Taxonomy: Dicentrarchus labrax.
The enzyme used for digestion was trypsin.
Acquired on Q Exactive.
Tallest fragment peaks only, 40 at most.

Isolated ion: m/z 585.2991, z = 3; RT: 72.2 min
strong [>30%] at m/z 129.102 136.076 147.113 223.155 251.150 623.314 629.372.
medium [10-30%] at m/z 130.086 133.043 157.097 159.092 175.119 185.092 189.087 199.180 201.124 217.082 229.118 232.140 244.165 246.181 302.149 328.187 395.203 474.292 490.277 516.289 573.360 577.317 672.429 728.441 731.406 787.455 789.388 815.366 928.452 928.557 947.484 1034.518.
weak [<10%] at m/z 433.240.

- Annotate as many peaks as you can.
  147.113 [y1], 246.181 [y2], 474.292 [y4], 573.360 [y5], 672.429 [y6], 787.455 [y7], 947.484 [y8], 1034.518 [y9], 251.150 [b2], 395.203 [b4], 623.314 [b6], 129.102 [y1-H2O], 130.086 [y1-NH3], 490.277 [b5-H2O], 789.388 [b8-H2O], 223.155 [a2], 157.097 [int. PS-CO], 185.092 [int. PS], 201.124 [int. SI], 229.118 [int. ID], 328.187 [int. VVE], 133.043 [C(cam) immonium]

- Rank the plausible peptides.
  HIGSIDPSC[Carbamidomethyl]DVVEVVK, 99%

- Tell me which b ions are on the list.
  b2, b4 and b6.

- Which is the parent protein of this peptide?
  Protein-serine/threonine kinase (A0A8C4GUY5), residues 199 to 214 (not unique: other genes encoding it, 9).

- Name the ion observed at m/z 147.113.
  The identity of the m/z 147.113 peak is y1: the last residue (K), charge 1+.